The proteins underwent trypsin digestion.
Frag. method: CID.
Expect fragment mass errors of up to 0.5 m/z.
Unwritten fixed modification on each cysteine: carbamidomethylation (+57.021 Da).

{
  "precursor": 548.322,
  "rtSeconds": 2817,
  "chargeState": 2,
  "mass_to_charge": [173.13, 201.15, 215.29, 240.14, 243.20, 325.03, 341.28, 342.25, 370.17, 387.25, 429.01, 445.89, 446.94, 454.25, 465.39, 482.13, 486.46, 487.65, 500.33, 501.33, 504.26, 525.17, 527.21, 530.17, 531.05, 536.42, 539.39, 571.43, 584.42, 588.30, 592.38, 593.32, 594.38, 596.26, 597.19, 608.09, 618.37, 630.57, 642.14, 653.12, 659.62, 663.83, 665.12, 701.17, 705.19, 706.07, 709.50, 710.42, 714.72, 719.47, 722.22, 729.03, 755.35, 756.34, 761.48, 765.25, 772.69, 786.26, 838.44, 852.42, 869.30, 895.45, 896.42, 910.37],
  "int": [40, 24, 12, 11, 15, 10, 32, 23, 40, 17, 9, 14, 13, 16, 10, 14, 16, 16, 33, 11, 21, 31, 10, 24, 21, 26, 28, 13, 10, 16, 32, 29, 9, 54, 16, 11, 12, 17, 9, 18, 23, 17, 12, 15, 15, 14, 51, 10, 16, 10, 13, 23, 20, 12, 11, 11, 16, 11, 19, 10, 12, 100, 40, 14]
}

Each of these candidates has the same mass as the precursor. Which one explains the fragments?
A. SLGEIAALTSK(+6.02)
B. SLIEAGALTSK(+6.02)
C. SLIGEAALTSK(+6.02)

A, i.e. SLGEIAALTSK(+6.02). b and y ions that find a matching peak: 14 for A, 10 for B and 11 for C.

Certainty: firm
Marked peaks: 173.13 a2; 201.15 b2; 240.14 y2 or b3-H2O; 341.28 y3; 387.25 b4; 454.25 y4; 482.13 b5-H2O; 500.33 b5; 501.33 b5 isotope; 525.17 y5; 539.39 p-H2O++; 571.43 b6; 596.26 y6; 597.19 y6 isotope; 642.14 b7; 709.50 y7; 710.42 y7 isotope; 755.35 b8; 756.34 b8 isotope; 838.44 y8 or b9-H2O; 895.45 y9; 896.42 y9 isotope